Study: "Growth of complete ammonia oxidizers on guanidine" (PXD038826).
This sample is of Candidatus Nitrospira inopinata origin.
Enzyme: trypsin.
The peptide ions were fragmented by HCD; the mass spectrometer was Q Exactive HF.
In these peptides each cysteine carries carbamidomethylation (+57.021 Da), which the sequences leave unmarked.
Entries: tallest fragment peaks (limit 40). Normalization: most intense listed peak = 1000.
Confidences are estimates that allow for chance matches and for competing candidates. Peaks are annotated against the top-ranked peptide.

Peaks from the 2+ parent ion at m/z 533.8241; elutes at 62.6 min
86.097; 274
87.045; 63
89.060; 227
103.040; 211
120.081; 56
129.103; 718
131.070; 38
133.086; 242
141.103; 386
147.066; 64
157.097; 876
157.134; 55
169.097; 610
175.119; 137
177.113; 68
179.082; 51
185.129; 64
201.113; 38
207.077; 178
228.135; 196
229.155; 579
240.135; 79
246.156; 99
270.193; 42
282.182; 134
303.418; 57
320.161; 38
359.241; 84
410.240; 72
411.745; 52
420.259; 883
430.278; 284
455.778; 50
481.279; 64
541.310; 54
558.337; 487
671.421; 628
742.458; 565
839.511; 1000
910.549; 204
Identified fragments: 175.119: y1; 246.156: y2; 359.241: y3; 430.278: y4; 558.337: y5; 671.421: y6; 742.458: y7; 839.511: y8; 420.259: y8++; 910.549: y9; 455.778: y9++; 157.097: b1; 228.135: b2; 541.310: y5-NH3; 411.745: y8-NH3++; 129.103: a1; 141.103: internal AP-CO; 157.134: internal AL-CO; 169.097: internal AP; 185.129: internal AL; 240.135: internal APA; 282.182: internal PAL; 410.240: internal PALQ; 481.279: internal PALQA; 86.097: immonium L/I
Candidate: (carb)-IAPALQALAR
How sure: fairly confident
Chemical formula: C47H83N15O13
Precursor mass error: +3.9 ppm
Explained intensity: 80%
Bond coverage: 9 of 9
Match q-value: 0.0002
Protein: Nicotinate phosphoribosyltransferase (pncB, A0A0S4KSZ6)
Position in protein: 429-438
Residues whose order the peaks leave open: none